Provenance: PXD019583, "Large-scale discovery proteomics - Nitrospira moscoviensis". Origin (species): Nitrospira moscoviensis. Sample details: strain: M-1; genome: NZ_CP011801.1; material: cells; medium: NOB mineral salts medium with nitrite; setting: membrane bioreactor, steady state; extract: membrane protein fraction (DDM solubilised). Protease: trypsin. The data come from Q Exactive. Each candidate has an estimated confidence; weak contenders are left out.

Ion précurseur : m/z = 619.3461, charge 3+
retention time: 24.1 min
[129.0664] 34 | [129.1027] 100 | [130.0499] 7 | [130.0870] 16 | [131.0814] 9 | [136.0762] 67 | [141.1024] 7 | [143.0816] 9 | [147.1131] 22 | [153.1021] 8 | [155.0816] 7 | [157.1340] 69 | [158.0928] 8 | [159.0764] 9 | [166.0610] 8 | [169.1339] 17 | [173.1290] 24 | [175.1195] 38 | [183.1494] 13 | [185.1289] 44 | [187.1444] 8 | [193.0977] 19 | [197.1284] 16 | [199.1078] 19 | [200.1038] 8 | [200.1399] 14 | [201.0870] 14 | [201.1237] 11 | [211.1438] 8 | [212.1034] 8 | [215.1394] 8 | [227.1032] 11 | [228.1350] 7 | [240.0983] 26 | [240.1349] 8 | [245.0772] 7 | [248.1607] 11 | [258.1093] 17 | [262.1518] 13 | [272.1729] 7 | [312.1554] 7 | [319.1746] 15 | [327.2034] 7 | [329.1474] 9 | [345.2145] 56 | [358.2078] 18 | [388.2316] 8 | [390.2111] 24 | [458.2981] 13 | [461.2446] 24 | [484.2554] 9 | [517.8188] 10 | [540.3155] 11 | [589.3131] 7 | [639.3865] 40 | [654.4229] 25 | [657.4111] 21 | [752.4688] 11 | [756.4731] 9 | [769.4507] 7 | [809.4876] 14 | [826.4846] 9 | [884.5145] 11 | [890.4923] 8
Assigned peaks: 147.1131 [y1 +K]; 248.1607 [y2 +T]; 345.2145 [y3 +P]; 458.2981 [y4 +L]; 654.4229 [y6 +PV]; 769.4507 [y7 +D]; 540.3155 [b6]; 639.3865 [b7 +V]; 752.4688 [b8 +I]; 809.4876 [b9 +G]; 129.1027 [y1-H2O]; 130.0870 [y1-NH3]; 327.2034 [y3-H2O]; 262.1518 [b6-NH3^2]; 312.1554 [int DPV]; 136.0762 [Y immonium]
Rank 1: KGPTGVVIGYDDPVLPTK (near certain)
Monoisotopic mass: 1855.0091 Da
Mass error: +4.0 ppm
Source protein: Multifunctional fusion protein (rplJL, A0A0K2G9H7)
Species: Nitrospira moscoviensis
Neutral mass: 1855.016 Da
Specificity: one end was not made by the enzyme